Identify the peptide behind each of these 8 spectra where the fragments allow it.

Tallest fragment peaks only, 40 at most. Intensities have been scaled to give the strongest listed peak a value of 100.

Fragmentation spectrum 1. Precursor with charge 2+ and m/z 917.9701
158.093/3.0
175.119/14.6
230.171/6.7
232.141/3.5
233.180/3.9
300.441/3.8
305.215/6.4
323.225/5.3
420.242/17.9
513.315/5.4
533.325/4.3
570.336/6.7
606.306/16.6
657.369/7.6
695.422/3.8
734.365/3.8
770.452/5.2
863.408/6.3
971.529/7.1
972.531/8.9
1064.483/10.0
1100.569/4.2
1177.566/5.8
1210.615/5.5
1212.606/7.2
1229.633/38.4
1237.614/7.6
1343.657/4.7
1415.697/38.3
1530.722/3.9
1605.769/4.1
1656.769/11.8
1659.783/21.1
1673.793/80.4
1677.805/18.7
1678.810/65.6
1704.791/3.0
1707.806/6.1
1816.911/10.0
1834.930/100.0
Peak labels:
m/z 420.24: b1+
m/z 606.31: b3+
m/z 175.12: y1+
m/z 1064.48: b7+
m/z 972.53: y10+ M+1
m/z 657.37: y7+
m/z 971.53: y10+
m/z 570.34: y6+
m/z 305.22: cleaved tag
m/z 863.41: b5+
m/z 1177.57: b8+
m/z 1210.62: y12-H2O+
m/z 513.32: y5+
m/z 770.45: y8+
m/z 1343.66: y13+
m/z 1100.57: y11+
m/z 734.37: b4+
m/z 232.14: y2+
m/z 158.09: y1-NH3+
Proposed peptide: (tmtpro)-DADQESNISGPLAGR isolated at M+1 - secure, 99%
Neutral mass: 1833.926 Da (M+1 peak)

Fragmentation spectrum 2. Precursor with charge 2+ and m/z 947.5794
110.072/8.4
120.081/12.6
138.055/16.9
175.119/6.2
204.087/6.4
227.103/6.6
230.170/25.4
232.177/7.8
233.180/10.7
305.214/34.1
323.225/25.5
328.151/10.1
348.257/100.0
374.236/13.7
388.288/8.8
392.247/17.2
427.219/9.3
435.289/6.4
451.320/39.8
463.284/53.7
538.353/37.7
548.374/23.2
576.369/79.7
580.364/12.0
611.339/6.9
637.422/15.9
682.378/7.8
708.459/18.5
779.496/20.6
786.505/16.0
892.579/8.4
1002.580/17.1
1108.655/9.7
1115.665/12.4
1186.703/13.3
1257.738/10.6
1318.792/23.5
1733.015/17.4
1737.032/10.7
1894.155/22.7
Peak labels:
m/z 576.37: b3+
m/z 463.28: b2+
m/z 451.32: y1+
m/z 538.35: y2+
m/z 305.21: cleaved tag
m/z 1318.79: y10+
m/z 548.37: a3+
m/z 1894.16: precursor+
m/z 779.50: y5+
m/z 708.46: y4+
m/z 392.25: b1+
m/z 1002.58: b7+
m/z 786.51: b5+
m/z 637.42: y3+
m/z 1186.70: b9+
m/z 1115.67: b8+
m/z 1257.74: b10+
m/z 1108.66: y8+
m/z 427.22: internal PISE
m/z 892.58: y6+
m/z 611.34: internal PISEIA
m/z 435.29: a2+
Proposed peptide: (tmtpro)-SALPISEIAAVSK(tmtpro) - secure, 99%
Error: +0.5 ppm; Neutral mass: 1893.144 Da

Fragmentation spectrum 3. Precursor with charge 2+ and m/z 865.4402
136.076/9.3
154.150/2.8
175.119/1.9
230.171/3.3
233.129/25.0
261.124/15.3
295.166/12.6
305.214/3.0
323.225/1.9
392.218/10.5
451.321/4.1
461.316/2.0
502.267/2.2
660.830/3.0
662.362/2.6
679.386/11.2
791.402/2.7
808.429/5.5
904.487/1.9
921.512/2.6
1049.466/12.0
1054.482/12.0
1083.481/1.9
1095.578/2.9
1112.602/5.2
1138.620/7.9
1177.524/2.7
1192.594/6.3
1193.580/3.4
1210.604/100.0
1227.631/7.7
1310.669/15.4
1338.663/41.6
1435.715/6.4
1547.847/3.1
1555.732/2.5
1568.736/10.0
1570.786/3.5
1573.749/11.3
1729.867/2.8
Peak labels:
m/z 1210.60: b7+
m/z 1338.66: b8+
m/z 233.13: internal PY-CO
m/z 1310.67: a8+
m/z 261.12: internal PY
m/z 295.17: y2+
m/z 679.39: b2+
m/z 392.22: y3+
m/z 136.08: imm Y
m/z 1435.72: b9+
m/z 1192.59: b7-H2O+
m/z 808.43: b3+
m/z 1193.58: b7-NH3+
m/z 305.21: cleaved tag
m/z 660.83: b8-H2O++
m/z 1095.58: b6+
m/z 1729.87: precursor+
m/z 791.40: b3-NH3+
m/z 921.51: b4+
m/z 662.36: b2-NH3+
m/z 502.27: y4-H2O+
m/z 461.32: b1+
m/z 904.49: b4-NH3+
Proposed peptide: (tmtpro)-RW(diox)ELSSDQPYL - probable, 90%
Error: +0.9 ppm; Neutral mass: 1728.866 Da

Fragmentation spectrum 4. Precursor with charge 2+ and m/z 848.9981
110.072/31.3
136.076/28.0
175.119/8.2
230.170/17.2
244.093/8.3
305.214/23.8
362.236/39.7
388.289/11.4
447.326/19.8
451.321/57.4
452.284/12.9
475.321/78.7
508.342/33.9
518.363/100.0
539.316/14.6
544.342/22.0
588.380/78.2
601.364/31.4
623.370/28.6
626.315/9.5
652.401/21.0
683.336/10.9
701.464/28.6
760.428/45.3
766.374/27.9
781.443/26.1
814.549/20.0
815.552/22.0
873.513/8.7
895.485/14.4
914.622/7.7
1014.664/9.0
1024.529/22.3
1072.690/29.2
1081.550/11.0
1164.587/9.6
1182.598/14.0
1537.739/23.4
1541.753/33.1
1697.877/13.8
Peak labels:
m/z 475.32: b2+
m/z 588.38: y2+
m/z 451.32: y1+
m/z 362.24: b1+
m/z 110.07: imm H
m/z 701.46: y3+
m/z 766.37: b5-H2O+
m/z 305.21: cleaved tag
m/z 814.55: y4+
m/z 447.33: a2+
m/z 683.34: b4+
m/z 626.32: b3+
m/z 1014.66: y6+
Proposed peptide: (tmtpro)-GLC(triox)GTVLIHK(tmtpro) - probable, 90%
Error: -1.3 ppm; Neutral mass: 1695.982 Da

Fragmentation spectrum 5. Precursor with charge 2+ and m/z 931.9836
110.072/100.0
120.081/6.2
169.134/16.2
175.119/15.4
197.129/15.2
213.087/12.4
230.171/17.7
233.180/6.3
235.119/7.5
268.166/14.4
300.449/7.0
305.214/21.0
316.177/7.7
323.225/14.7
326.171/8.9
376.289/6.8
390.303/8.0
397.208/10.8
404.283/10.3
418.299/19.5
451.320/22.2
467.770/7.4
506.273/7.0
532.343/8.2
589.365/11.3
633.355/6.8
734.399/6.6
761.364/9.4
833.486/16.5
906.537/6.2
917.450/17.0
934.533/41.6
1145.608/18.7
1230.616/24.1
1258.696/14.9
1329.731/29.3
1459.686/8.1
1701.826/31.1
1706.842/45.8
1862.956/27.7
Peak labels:
m/z 1862.96: precursor+
m/z 1230.62: y10+
m/z 305.21: cleaved tag
m/z 917.45: y7+
m/z 175.12: y1+
m/z 404.28: b1+
m/z 761.36: y5+
m/z 1459.69: y12+
m/z 376.29: a1+
m/z 633.36: b3+
m/z 120.08: imm F
Proposed peptide: (tmtpro)-VNDLAEGVP(ox)YYFR - outside chance, 35%
Neutral mass: 1861.953 Da

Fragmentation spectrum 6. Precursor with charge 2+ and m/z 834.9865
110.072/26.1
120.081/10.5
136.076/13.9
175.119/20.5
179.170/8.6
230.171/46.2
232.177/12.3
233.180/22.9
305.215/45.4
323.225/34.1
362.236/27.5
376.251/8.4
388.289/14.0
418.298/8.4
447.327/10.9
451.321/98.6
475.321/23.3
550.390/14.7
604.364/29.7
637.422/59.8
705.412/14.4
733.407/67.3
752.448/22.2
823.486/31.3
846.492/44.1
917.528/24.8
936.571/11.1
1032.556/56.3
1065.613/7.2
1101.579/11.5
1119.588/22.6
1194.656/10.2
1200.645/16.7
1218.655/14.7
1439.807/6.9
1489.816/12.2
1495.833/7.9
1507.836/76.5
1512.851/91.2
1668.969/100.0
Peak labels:
m/z 1668.97: precursor+
m/z 451.32: y1+
m/z 733.41: b4+
m/z 637.42: y3+
m/z 1032.56: b7+
m/z 305.22: cleaved tag
m/z 846.49: b5+
m/z 823.49: y5+
m/z 604.36: b3+
m/z 362.24: b1+
m/z 917.53: b6+
m/z 475.32: b2+
m/z 1119.59: b8+
m/z 752.45: y4+
m/z 1200.65: b9-H2O+
m/z 550.39: y2+
m/z 1218.66: b9+
m/z 705.41: a4+
m/z 1101.58: b8-H2O+
m/z 936.57: y6+
m/z 447.33: a2+
m/z 1194.66: y8+
m/z 1065.61: y7+
Proposed peptide: (tmtpro)-GIQ(deam)EIADSVK(tmtpro) - secure, 99%
Error: -0.4 ppm; Neutral mass: 1667.958 Da

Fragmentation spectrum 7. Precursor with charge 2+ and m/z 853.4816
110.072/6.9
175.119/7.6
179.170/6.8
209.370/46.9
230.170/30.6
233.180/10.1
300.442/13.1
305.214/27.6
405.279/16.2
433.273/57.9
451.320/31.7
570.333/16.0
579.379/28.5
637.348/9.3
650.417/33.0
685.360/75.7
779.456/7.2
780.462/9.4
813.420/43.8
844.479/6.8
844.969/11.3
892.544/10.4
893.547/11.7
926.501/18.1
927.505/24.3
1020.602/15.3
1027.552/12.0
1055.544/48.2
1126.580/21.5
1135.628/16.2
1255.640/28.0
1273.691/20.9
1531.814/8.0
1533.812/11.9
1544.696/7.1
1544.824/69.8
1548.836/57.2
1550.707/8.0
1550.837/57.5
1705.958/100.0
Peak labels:
m/z 685.36: b3+
m/z 433.27: b1+
m/z 1055.54: b6+
m/z 813.42: b4+
m/z 650.42: y3+
m/z 451.32: y1+
m/z 579.38: y2+
m/z 305.21: cleaved tag
m/z 927.51: b5+ M+1
m/z 1126.58: b7+
m/z 926.50: b5+
m/z 1135.63: y7+
m/z 405.28: a1+
m/z 570.33: b2+
m/z 1020.60: y6+
m/z 1027.55: a6+
m/z 893.55: y5+ M+1
m/z 892.54: y5+
m/z 780.46: y4+ M+1
m/z 779.46: y4+
m/z 110.07: imm H
Proposed peptide: (tmtpro)-QHDQLEAQK(tmtpro) isolated at M+1 - secure, 99%
Neutral mass: 1704.949 Da (M+1 peak)

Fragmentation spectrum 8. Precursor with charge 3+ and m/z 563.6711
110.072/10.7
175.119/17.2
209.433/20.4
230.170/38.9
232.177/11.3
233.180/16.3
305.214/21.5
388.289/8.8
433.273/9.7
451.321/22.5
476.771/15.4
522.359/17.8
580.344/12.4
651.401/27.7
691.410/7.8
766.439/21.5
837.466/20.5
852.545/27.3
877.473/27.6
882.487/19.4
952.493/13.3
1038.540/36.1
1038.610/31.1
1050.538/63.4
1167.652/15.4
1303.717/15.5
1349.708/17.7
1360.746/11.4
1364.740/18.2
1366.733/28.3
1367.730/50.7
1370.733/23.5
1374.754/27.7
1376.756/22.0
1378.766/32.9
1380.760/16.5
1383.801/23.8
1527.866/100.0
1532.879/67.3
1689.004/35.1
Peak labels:
m/z 1689.00: precursor+
m/z 1038.61: b4+
m/z 651.40: y3+
m/z 852.55: b2+
m/z 451.32: y1+
m/z 305.21: cleaved tag
m/z 837.47: y5+
m/z 522.36: y2+
m/z 1167.65: b5+
m/z 952.49: y6+
Proposed peptide: (tmtpro)-K(tmtpro)DADEAK(tmtpro) - secure, 99%
Error: -0.7 ppm; Neutral mass: 1687.991 Da

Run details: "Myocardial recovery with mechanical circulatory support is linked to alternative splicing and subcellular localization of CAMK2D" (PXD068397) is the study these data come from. The sample was taken from Homo sapiens. Heart tissue reduced/alkylated (TCEP, chloroacetamide), SP3 Lys-C/trypsin digestion, TiO2 then Fe-NTA phosphopeptide enrichment, TMTpro labelling, high-pH reversed-phase fractionation into 12 fractions, nanoLC C18 on Q Exactive HF-X, DDA top15 HCD. Enzyme: trypsin. Instrument = Q Exactive HF-X. Peaks come from MaxQuant's processed lists, in which most multiply charged fragments are given as 1+.